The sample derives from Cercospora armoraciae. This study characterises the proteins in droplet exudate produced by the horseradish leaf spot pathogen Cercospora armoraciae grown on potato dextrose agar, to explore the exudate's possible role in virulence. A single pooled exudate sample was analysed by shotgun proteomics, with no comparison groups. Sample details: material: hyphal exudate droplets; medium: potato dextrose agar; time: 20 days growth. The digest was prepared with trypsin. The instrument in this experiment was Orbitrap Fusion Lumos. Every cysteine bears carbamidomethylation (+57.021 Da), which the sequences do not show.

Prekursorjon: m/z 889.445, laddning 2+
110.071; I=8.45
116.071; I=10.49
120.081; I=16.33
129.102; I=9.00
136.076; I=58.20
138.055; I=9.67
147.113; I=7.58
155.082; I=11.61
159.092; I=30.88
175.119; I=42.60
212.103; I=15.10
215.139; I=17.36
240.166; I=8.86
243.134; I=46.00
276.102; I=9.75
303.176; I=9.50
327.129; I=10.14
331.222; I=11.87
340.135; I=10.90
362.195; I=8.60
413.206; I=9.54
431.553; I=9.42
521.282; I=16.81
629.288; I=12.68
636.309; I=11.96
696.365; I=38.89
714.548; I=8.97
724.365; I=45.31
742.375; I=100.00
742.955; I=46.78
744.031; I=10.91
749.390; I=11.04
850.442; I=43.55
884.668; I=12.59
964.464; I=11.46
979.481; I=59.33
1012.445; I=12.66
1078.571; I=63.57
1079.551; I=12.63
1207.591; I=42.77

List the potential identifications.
{"LEASGLEVETLDQAFR": 0.90}

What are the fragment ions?
120.081 (imm. F) | 175.119 (y1) | 215.139 (a2) | 243.134 (b2) | 521.282 (y4) | 636.309 (y5) | 749.390 (y6) | 850.442 (y7) | 979.481 (y8) | 1207.591 (y10)

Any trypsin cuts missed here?
No missed sites.